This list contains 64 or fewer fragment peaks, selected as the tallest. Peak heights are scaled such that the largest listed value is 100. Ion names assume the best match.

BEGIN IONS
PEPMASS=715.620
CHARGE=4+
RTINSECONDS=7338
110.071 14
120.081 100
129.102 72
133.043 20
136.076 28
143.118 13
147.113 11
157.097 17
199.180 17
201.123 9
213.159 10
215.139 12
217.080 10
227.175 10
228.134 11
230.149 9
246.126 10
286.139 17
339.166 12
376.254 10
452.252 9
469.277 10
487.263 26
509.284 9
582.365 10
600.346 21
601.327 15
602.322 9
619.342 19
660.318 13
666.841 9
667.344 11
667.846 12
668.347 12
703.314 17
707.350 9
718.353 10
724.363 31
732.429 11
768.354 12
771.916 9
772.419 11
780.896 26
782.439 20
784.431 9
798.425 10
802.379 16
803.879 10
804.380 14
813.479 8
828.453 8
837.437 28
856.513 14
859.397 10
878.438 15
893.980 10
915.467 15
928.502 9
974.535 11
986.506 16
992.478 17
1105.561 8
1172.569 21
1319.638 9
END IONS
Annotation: y(1)-H2O = 129.102; y(15)++ = 837.437; y(14)++ = 780.896; C(cam) immonium = 133.043; b(7) = 782.439; y(6) = 619.342; y(6)-H2O = 601.327; y(12)++ 3rd isotope = 668.347; b(3)-NH3 = 339.166; y(12)++ 2nd isotope = 667.846; b(2) = 228.134; y(12)++ isotope = 667.344; y(1) = 147.113; y(7) = 732.429; y(16)++ = 893.980; y(3) = 376.254; b(5) = 582.365; b(4) = 469.277; y(12)++ = 666.841; y(11)++ = 602.322; b(4)-NH3 = 452.252
Proposed peptide: QVQLLAEMC(cam)ILIDENDNKIGADTKK (99%)
Mods: carbamidomethylation on C9 | Chemical formula: C121H207N33O42S2 | Intensity explained: 34% | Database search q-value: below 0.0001 | Order taken from the database: Q1-V2, Q3-L4, A6-E7, M8-C9, I12-D13, N15-K18, G20-D22, T23-K24
Likely also present: GIDVQQVSLVINYDLPTNR [z=3] - b(3) = 286.139; y(4) = 487.263; y(5) = 600.346; y(7) = 878.438; y(8) = 992.478; y(9) = 1105.561

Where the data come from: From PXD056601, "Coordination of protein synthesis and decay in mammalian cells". The sample was taken from Mus musculus. Enzymatic digestion was performed using trypsin. Fragmentation: HCD; instrument: Orbitrap Exploris 480.